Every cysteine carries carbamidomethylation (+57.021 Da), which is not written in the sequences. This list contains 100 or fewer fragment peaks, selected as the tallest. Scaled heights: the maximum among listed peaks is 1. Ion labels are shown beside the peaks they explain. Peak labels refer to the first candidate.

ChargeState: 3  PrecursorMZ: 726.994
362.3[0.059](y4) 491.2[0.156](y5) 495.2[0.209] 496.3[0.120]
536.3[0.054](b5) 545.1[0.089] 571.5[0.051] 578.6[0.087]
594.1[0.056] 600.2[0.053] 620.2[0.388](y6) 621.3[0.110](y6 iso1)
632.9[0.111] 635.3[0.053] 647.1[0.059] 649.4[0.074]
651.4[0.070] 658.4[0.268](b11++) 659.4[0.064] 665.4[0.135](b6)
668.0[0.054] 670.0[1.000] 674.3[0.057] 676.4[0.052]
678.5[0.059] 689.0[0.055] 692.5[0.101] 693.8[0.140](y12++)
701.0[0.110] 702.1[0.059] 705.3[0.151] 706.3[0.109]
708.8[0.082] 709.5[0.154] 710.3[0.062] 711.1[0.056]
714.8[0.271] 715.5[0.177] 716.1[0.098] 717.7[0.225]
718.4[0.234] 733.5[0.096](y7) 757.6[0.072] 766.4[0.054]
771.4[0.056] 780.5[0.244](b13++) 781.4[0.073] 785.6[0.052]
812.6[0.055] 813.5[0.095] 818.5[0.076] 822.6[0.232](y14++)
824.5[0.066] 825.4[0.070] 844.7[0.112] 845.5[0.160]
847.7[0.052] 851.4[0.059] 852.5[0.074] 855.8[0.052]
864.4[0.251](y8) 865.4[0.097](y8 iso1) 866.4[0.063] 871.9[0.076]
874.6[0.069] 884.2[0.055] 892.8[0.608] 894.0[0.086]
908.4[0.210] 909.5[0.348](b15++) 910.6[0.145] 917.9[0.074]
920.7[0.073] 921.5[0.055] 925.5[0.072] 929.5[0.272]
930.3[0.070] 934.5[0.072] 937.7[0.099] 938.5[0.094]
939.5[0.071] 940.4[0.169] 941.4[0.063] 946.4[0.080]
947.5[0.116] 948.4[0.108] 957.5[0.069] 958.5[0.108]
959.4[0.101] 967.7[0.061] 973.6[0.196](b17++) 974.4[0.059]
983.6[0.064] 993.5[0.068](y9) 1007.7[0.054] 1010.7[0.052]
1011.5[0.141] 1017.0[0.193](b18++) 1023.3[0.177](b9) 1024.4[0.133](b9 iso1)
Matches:
1. TGYDVEKTEYEMLEEGASK, probability 99%
Mods: none
Elemental formula: C93H143N21O37S
Monoisotopic mass: 2177.9674 Da
Backbone bonds with an ion: 12 of 18
Measured neutral mass: 2177.960 Da
Stretches of unproven order: T1-V5, T8-E9, G16-A17

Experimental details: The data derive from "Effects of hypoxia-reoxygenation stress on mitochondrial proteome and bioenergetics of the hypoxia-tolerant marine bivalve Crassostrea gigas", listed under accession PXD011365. Source species: Magallana gigas. Digestion was done with trypsin. The experiment used CID for fragmentation. Low-resolution MS/MS; allow 0.5 m/z on fragment masses.